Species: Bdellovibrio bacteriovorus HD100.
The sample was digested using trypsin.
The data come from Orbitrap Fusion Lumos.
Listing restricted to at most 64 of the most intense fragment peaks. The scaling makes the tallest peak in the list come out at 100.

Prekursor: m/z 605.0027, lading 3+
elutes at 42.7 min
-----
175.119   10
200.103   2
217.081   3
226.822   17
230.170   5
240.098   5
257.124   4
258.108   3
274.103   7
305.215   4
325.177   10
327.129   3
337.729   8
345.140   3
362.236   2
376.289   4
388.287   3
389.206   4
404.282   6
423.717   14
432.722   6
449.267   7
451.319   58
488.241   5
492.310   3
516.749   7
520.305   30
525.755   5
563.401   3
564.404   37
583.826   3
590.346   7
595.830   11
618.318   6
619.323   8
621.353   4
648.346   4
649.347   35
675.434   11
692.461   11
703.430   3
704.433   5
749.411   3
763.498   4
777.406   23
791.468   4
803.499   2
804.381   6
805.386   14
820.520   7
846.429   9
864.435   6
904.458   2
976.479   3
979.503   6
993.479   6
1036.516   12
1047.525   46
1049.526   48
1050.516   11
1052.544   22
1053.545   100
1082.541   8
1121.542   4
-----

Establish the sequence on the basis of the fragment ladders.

The precursor ion (m/z 605.0027, charge 3+) has a neutral mass of 1811.986 Da.

y series read C-terminus first; origin at water plus a proton (19.018):
y1 451.319: +432.301 = K(+304.21)
y2 564.404: +113.085 = L/I
y3 692.461: +128.057 = Q
y4 763.498: +71.037 = A
y5 820.520: +57.022 = G
Between the last y ion and the whole peptide (MH+): 992.47 = an open gap

The b ions, taken from the N-terminus, build up from a proton (1.007):
b1 362.236: +361.229 = G with the terminal +304.21
b2 449.267: +87.031 = S
b3 520.305: +71.038 = A
b4 649.347: +129.042 = E
b5 777.406: +128.059 = Q
b6 864.435: +87.029 = S
b7 993.479: +129.044 = E
b ion 1121.542: +128.063 = tentatively Q, or A + G, order unknown
From: last b ion; to: whole peptide (MH+ - H2O); difference: 673.44 = an open gap

The peptide [TMTpro]-GSAEQSEGAQLK[TMTpro] is the match, with a theoretical mass of 1811.987 Da. The masses do not tell L from I, so that choice is not read from the ladders.

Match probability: 0.99
Annotation:
internal-EGA-H2O	240.098
internal-GAQ	257.124
internal-EGA	258.108
internal-SEG	274.103
whole tag	305.215
internal-EQS-H2O	327.129
internal-EQS	345.140
b1	362.236
b2	449.267
y1	451.319
a3	492.310
b3	520.305
y2	564.404
a4	621.353
b4	649.347
y3-NH3	675.434
y3	692.461
a5	749.411
y4	763.498
b5	777.406
y5-NH3	803.499
y5	820.520
b6-H2O	846.429
b6	864.435
b7	993.479
b9	1121.542
Another precursor seems to contribute: [TMTpro]-VGELSGGER (2+, m/z 604.33): y1 175.119, b3 590.346, y6 618.318, b4 703.430, y8 804.381